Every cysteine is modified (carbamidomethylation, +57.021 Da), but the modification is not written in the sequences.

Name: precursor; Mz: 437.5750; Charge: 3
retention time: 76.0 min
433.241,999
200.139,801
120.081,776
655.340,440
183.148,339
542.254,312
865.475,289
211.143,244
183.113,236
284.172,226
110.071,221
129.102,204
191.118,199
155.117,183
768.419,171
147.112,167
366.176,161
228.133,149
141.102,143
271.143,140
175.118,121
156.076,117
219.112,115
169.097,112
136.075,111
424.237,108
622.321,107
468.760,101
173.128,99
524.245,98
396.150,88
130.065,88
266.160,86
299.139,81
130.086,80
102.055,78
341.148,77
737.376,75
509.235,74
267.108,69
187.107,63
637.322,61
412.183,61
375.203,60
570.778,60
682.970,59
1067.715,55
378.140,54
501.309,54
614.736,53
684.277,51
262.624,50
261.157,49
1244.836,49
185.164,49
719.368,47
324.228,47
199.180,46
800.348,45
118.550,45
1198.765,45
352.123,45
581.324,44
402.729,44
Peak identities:
* 147.112 = y1 +K
* 284.172 = y2 +H
* 542.254 = y4 +EE
* 655.340 = y5 +I
* 768.419 = y6 +L
* 865.475 = y7 +P
* 433.241 = y7++
* 468.760 = y8++ +A
* 228.133 = b2 +NL
* 375.203 = b3 +F
* 129.102 = y1-H2O
* 130.086 = y1-NH3
* 266.160 = y2-H2O
* 524.245 = y4-H2O
* 262.624 = y4-H2O++
* 637.322 = y5-H2O
* 424.237 = y7-H2O++
* 200.139 = a2
* 141.102 = int AP-CO
* 169.097 = int AP
* 183.148 = int PL-CO
* 191.118 = int FA-CO
* 211.143 = int PL
* 219.112 = int FA
* 261.157 = int LF
* 267.108 = int EH
* 324.228 = int PLI
* 378.140 = int EEH-H2O
* 396.150 = int EEH
* 509.235 = int IEEH
* 719.368 = int PLIEEH
* 102.055 = imm. E
* 110.071 = imm. H
* 120.081 = imm. F
Hits:
1. NLFAPLIEEHK, confident
PTMs: none
Elemental formula: C61H95N15O17
Calculated mass: 1309.7030 Da
Mass error: +0.1 ppm
Explained intensity: 74%
Backbone bonds with an ion: 8 of 10
Measured neutral mass: 1309.703 Da
Residues the ladder does not order: N1-L2

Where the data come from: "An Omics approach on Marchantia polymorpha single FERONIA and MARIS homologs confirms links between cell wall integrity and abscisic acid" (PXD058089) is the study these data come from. The sample derives from Marchantia polymorpha. Conditions of this sample: run type: fraction series; material: thallus with rhizoids; pooled conditions: Tak-1, Tak-2, Mpfer-1, Mpmri-1; extract: strong cation exchange fractionation; fraction: SCX fraction 8. For digestion, trypsin was used. Mass spectrometer: Q Exactive Plus. Fragmentation method: HCD.